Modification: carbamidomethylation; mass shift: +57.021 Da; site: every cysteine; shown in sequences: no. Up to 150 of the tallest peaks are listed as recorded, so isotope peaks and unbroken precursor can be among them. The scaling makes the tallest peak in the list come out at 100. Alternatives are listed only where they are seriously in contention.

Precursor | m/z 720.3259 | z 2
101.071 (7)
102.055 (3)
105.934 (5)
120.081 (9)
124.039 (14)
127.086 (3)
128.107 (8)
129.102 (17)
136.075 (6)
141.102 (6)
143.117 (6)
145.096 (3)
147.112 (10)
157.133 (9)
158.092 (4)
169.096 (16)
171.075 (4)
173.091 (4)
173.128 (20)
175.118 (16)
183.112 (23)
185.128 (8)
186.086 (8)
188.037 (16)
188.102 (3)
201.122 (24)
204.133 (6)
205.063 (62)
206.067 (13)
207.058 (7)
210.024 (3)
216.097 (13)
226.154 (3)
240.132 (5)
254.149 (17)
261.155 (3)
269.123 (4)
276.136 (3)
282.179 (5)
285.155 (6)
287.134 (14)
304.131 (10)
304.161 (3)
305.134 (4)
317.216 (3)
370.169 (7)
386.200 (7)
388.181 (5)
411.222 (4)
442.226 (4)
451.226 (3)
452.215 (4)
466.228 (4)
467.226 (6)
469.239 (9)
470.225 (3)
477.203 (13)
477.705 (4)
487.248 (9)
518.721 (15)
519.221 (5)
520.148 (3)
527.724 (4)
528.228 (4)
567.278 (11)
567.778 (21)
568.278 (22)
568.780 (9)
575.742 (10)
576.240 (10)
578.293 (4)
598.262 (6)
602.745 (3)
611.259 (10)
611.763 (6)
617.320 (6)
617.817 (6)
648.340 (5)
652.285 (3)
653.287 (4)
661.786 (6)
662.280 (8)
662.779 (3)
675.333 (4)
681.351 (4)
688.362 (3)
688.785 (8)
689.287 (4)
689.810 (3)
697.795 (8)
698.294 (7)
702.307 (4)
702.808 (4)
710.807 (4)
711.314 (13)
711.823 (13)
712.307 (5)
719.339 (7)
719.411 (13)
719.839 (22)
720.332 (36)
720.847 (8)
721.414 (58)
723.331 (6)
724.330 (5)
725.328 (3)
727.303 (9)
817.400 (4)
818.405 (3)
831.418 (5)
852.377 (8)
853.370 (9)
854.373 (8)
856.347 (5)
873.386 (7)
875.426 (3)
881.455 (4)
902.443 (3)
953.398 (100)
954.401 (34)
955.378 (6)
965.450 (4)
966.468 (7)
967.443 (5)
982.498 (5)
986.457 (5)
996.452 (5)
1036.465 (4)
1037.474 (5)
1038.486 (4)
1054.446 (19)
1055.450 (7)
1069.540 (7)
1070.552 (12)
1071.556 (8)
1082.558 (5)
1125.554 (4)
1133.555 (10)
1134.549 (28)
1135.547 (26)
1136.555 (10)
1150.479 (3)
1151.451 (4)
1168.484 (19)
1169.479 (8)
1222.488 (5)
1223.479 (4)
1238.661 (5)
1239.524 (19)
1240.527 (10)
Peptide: VTANTPEEMYER
Confidence in the match: confident
Alternative assignments: nothing close
Mods: none
Molecular formula: C60H94N16O23S
Precursor mass error: -1.8 ppm
Share of listed intensity explained: 41%
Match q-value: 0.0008
Observed mass: 1438.637 Da
Residues whose order the peaks leave open: V1-T2
Matched peaks:
* 953.398 = y7
* 954.401 = y7 M+1
* 201.122 = b2
* 183.112 = b2-18
* 173.128 = a2
* 1168.484 = y9
* 1239.524 = y10
* 1054.446 = y8
* 254.149 = b3-18
* 175.118 = y1
* 518.721 = y8-18(2+)
* 287.134 = y2-17
* 477.203 = y7(2+)
* 711.314 = parent-18(2+)
* 216.097 = internal NT
* 567.278 = b6-17
* 576.240 = y9-17(2+)
* 575.742 = y9-18(2+)
* 1240.527 = y10 M+1
* 611.259 = y10-18(2+)
* 727.303 = y5
* 487.248 = b5
* 469.239 = b5-18
* 1169.479 = y9 M+1
* 662.280 = y11-17(2+)
* 186.086 = internal AN
* 386.200 = b4
* 1055.450 = y8 M+1
* 136.075 = imm. Y
* 467.226 = y3
* 598.262 = y4
* 661.786 = y11-18(2+)
* 611.763 = y10-18(2+) M+1
* 519.221 = y8-18(2+) M+1
* 388.181 = internal TANT
* 856.347 = y6
* 1222.488 = y10-17
* 477.705 = y7(2+) M+1
* 173.091 = internal TA
* 158.092 = y1-17
* 527.724 = y8(2+)
* 528.228 = y8(2+) M+1
* 1151.451 = y9-17
* 662.779 = y11-17(2+) M+1
* 145.096 = internal TA-28
* 304.161 = y2
* 102.055 = imm. E
* 470.225 = b5-17
* 1150.479 = y9-18
* 188.102 = internal NT-28

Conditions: Digested with trypsin. Mass spectrometer: Q Exactive. Fragmentation method: HCD.